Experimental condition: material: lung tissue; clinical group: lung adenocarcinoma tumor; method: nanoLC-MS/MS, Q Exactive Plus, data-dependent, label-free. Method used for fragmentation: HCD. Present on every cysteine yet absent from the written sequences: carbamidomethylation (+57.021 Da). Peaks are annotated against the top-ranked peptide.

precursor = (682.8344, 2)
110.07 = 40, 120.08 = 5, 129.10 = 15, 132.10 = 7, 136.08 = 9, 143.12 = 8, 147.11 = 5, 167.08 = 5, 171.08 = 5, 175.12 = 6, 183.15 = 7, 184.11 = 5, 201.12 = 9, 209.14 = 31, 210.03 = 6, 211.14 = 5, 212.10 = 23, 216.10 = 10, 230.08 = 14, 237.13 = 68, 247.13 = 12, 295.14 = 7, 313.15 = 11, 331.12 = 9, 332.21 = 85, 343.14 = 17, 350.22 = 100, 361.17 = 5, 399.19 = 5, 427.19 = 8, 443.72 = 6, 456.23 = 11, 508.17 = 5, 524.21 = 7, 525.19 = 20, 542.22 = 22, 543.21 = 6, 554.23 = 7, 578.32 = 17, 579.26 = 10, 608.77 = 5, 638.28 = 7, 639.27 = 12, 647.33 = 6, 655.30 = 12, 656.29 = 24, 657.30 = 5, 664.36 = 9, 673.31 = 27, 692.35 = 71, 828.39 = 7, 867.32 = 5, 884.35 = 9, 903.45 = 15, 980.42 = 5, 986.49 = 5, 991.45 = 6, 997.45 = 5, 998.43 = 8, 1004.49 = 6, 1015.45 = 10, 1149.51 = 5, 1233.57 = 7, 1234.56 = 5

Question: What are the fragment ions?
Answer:
y1: 132.10
y2: 247.13
y3: 361.17
y6: 673.31
y9: 1015.45
b2: 237.13
b3: 350.22
b5: 578.32
b6: 692.35
b8: 903.45
b9: 1004.49
b11: 1233.57
y6-H2O: 655.30
y6-NH3: 656.29
y9-H2O: 997.45
y9-NH3: 998.43
b3-H2O: 332.21
b8-NH3(2+): 443.72
b9-H2O: 986.49
b11-NH3(2+): 608.77
a2: 209.14
a6: 664.36
int(IP-CO): 183.15
int(NP-CO): 184.11
int(IP): 211.14
int(NP): 212.10
int(NT): 216.10
int(ND): 230.08
int(PNT-H2O): 295.14
int(PNT): 313.15
int(TND): 331.12
int(PMN): 343.14
int(NPNT): 427.19
int(IPMN): 456.23
int(PNTND): 542.22
immonium H: 110.07

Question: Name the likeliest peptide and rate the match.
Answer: HVIPMNPNTNDL (99%)

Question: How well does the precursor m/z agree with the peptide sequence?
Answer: The computed m/z is 682.8350; the error is therefore -0.9 ppm.